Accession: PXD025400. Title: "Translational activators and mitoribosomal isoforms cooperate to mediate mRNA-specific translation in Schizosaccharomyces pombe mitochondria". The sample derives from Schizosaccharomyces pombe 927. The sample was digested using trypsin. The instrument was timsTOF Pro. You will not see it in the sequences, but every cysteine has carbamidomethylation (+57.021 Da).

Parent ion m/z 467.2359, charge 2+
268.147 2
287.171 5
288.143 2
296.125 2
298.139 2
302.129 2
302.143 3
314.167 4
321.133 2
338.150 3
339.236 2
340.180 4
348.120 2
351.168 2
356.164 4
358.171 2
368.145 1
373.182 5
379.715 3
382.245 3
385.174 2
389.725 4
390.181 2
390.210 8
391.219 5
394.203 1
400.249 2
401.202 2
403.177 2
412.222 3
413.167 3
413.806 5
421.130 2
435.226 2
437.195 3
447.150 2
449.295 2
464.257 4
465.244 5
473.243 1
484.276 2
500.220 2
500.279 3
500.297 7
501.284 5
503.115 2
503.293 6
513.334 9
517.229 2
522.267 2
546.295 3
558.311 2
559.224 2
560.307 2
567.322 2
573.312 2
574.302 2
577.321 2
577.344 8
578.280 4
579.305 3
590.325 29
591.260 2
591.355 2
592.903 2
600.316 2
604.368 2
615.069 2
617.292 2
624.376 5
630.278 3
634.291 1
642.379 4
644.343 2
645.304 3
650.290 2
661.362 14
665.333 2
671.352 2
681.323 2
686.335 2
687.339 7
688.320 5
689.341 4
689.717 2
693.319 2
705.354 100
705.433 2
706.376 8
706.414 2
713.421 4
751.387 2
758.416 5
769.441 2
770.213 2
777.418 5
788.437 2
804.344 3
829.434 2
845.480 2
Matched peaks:
  390.210 y3 +SQR
  503.293 y4 +I
  590.325 y5 +S
  705.354 y6 +D
  373.182 y3-NH3
  687.339 y6-H2O
  688.320 y6-NH3
  401.202 y7-NH3++
  413.167 b4-H2O
Proposed peptides: {"DIDSISQR": 0.99}
Modifications: none
Monoisotopic mass: 932.4563 Da
Backbone bonds with an ion: 4 of 7
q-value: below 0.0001
Protein: Translocation protein sec66 (sec66, Q9UUA4)
Location: 159-166
Protein's organism: Schizosaccharomyces pombe
Residues the ladder does not order: D1-I2, S6-R8